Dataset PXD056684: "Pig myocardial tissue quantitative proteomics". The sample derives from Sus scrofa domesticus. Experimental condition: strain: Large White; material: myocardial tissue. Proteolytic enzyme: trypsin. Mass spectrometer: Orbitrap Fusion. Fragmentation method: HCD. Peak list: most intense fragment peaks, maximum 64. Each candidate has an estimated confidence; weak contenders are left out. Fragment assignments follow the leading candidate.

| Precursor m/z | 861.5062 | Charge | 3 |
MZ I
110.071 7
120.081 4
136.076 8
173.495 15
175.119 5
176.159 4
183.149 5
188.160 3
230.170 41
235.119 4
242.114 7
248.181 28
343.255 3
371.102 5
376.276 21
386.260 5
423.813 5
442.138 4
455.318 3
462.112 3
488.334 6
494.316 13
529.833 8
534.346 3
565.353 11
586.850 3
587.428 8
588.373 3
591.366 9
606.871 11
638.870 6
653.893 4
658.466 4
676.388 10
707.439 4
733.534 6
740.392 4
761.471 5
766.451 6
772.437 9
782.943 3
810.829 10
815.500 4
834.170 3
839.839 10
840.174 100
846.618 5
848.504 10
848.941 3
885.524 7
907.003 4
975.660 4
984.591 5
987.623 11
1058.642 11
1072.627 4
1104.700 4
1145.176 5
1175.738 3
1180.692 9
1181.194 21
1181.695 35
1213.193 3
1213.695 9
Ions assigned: p-CH4SO^3+ (840.174), intact tag (230.170), y(1) (376.276), b(5)^2+ (494.316), b(7)^2+ (565.353), b(5) (987.623), b(6)^2+ (529.833), b(1) (587.428), b(8)^2+ (638.870), y(2) (733.534), y(4)^2+ (488.334), y(3)^2+ (423.813), y(3) (846.618), y(4) (975.660), y(7)^2+ (653.893), y(5) (1104.700), b(2) (658.466), y(6) (1175.738), y(6)^2+ (588.373)
Top hit: (tmt)-K(tmt)AITDAAM(ox)MAEELK(tmt)K(tmt) - 0.95
Theoretical neutral mass: 2581.4995 Da; Matched intensity: 44%; Backbone bonds with an ion: 12 of 14; Measured neutral mass: 2581.497 Da